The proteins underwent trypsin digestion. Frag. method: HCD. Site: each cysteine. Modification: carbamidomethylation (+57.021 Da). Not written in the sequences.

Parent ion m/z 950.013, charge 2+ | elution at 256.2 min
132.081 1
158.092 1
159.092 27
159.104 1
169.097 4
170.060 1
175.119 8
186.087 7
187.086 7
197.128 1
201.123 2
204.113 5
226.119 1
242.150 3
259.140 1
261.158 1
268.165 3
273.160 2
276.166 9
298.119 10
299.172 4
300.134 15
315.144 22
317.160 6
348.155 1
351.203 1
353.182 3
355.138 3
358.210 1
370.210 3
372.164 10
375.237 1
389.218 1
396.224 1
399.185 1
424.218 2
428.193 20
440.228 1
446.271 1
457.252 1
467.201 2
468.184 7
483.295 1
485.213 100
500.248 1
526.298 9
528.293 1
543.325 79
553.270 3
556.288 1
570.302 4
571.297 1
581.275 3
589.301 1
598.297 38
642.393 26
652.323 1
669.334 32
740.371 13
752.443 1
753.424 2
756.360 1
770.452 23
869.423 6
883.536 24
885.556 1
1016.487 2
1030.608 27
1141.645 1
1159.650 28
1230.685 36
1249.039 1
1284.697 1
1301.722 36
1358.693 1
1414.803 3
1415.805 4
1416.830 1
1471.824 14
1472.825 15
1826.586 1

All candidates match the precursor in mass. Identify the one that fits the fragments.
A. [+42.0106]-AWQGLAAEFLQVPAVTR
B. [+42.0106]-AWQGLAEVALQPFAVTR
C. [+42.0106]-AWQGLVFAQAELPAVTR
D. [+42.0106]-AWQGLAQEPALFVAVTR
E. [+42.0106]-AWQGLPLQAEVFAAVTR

[+42.0106]-AWQGLAAEFLQVPAVTR (A). Number of matched b and y ions: 22 for A, 13 for B, 13 for C, 13 for D and 11 for E.

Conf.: very high, 99%
Identified fragments: 158.092 (y1-NH3); 159.092 (W immonium); 169.097 (int. PA); 175.119 (y1); 186.087 (int. QG); 197.128 (int. VP); 201.123 (int. VT); 242.150 (int. LQ); 259.140 (y2-NH3); 261.158 (int. FL); 268.165 (int. VPA); 276.166 (y2); 299.172 (int. QGL); 300.134 (b2); 315.144 (int. WQ); 348.155 (int. AEF); 358.210 (y3-NH3); 370.210 (int. QGLA); 372.164 (int. WQG); 375.237 (y3); 389.218 (int. FLQ); 396.224 (int. QVPA); 428.193 (b3); 446.271 (y4); 467.201 (b4-H2O); 468.184 (b4-NH3); 485.213 (b4); 526.298 (y5-NH3); 543.325 (y5); 570.302 (a5); 581.275 (b5-NH3); 598.297 (b5); 642.393 (y6); 669.334 (b6); 740.371 (b7); 752.443 (y7-H2O); 753.424 (y7-NH3); 770.452 (y7); 869.423 (b8); 883.536 (y8); 1016.487 (b9); 1030.608 (y9); 1141.645 (y10-H2O); 1159.650 (y10); 1230.685 (y11); 1284.697 (y12-NH3); 1301.722 (y12); 1414.803 (y13); 1415.805 (y13 iso1); 1471.824 (y14); 1472.825 (y14 iso1)